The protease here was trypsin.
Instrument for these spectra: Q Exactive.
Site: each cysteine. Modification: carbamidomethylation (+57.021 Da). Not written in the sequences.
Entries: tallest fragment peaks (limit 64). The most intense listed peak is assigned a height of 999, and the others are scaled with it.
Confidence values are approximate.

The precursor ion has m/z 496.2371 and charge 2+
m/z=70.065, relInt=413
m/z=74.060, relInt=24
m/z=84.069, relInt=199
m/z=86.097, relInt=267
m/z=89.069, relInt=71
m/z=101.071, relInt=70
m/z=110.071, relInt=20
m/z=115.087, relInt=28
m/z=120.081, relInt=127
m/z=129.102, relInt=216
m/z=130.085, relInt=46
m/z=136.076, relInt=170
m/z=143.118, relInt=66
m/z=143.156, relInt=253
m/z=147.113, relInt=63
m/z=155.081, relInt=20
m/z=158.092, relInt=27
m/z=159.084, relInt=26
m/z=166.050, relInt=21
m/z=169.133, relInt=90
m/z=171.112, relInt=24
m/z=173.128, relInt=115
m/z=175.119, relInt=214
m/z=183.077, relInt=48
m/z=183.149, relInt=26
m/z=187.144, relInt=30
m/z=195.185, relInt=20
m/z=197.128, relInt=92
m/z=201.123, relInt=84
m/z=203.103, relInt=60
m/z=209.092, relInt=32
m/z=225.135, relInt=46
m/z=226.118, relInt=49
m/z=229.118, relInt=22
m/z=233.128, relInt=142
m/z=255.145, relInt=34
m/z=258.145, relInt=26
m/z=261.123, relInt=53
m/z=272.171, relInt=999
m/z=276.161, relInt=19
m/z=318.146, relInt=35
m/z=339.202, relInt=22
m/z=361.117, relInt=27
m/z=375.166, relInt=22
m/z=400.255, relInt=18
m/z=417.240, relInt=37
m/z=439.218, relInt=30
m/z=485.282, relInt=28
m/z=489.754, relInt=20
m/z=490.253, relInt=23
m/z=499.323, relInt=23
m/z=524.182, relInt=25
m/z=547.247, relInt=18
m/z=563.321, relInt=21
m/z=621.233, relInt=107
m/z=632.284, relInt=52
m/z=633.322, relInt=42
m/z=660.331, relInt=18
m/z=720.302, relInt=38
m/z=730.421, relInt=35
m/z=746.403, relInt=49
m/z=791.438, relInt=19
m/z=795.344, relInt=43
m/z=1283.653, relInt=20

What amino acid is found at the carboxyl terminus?
R = arginine.

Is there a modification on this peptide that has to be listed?
Negative.

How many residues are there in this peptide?
Residues: 9.

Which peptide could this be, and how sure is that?
* VPYGGMDPR, 95%

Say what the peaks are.
* 175.119 = y1+
* 272.171 = y2+
* 632.284 = y6+
* 795.344 = y7+
* 197.128 = b2+
* 720.302 = b7+
* 158.092 = y1-NH3+
* 255.145 = y2-NH3+
* 169.133 = a2+
* 233.128 = internal PY-CO
* 261.123 = internal PY
* 318.146 = internal PYG
* 361.117 = internal GGMD
* 375.166 = internal PYGG
* 621.233 = internal PYGGMD
* 70.065 = P immonium
* 136.076 = Y immonium

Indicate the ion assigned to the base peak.
m/z 272.171: y2+, the last 2 residues (PR), charge 1+.

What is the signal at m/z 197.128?
The peak at m/z 197.128 is assigned to b2+, which represents the first 2 residues (VP), charge 1+.

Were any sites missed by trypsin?
There are none.